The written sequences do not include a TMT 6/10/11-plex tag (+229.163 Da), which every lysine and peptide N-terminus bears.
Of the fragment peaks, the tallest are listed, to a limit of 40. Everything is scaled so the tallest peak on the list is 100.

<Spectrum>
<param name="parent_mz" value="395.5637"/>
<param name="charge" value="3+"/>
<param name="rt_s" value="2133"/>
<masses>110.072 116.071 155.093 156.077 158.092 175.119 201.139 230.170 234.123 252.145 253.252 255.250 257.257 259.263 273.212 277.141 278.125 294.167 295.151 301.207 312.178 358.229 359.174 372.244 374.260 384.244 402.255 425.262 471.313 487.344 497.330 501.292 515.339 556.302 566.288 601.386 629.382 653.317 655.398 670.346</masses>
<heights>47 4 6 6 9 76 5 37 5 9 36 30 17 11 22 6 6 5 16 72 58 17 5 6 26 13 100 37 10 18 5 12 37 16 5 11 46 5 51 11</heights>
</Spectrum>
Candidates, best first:
#1 ATLNMLHR (confident)
Mods: only the fixed ones; Molecular formula: C48[13C]4H90N15[15N]O13S; Theoretical neutral mass: 1183.6699 Da; Precursor mass error: -0.5 ppm; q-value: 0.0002; From protein: 60S ribosomal protein L7-4 (KIW84_076895, A0A9D4VZF6); Position in protein: 123-130
Marked peaks:
y1: 175.119
y2: 312.178
y3: 425.262
y4: 556.302
y5: 670.346
b1: 301.207
b2: 402.255
b3: 515.339
b4: 629.382
y1-NH3: 158.092
y2-H2O: 294.167
y2-NH3: 295.151
y5-NH3: 653.317
b2-H2O: 384.244
b3-H2O: 497.330
a1: 273.212
a2: 374.260
a3: 487.344
a4: 601.386
internal LNM: 359.174
imm. H: 110.072
intact tag: 230.170

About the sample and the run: The origin of the sample is Lathyrus oleraceus subsp. oleraceus. Proteins were proteolysed with trypsin. MS/MS acquired on Q Exactive.